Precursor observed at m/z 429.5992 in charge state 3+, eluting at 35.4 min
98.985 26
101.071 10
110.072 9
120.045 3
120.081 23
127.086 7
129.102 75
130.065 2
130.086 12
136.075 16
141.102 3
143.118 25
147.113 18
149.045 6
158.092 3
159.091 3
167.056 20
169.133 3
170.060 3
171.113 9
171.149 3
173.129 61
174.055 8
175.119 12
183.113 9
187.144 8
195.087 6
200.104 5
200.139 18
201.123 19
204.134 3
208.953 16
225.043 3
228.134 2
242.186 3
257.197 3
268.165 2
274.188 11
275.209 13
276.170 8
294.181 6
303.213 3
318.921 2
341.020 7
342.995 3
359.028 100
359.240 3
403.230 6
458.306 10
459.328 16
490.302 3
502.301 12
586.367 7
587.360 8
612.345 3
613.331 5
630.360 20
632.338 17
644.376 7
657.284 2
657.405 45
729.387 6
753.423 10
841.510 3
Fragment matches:
147.113,y1 +K
275.209,y2 +K
459.328,y4 +AI
841.510,y8
171.113,b2 +GL
632.338,b6
729.387,b7 +P
129.102,y1-H2O
130.086,y1-NH3
257.197,y2-H2O
143.118,a2
120.081,imm(F)
Putative peptide: GLFKGEPVAIKK
Conf.: 99%
Calculated monoisotopic mass: 1285.7758 Da
Precursor mass error: -0.0 ppm
Explained intensity: 28%
Backbone bonds with an ion: 7 of 11
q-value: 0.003
Source protein: Tyrosine-protein kinase (DPMN_115108, A0A9D4QTG2)
Taxon: Dreissena polymorpha
Observed mass: 1285.776 Da
Stretches of unproven order: G1-L2, F3-K4, G5-E6, A9-I10

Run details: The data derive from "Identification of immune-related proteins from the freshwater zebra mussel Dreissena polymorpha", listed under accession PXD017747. Sample: Dreissena polymorpha. Digestion: trypsin. MS instrument: Q Exactive HF.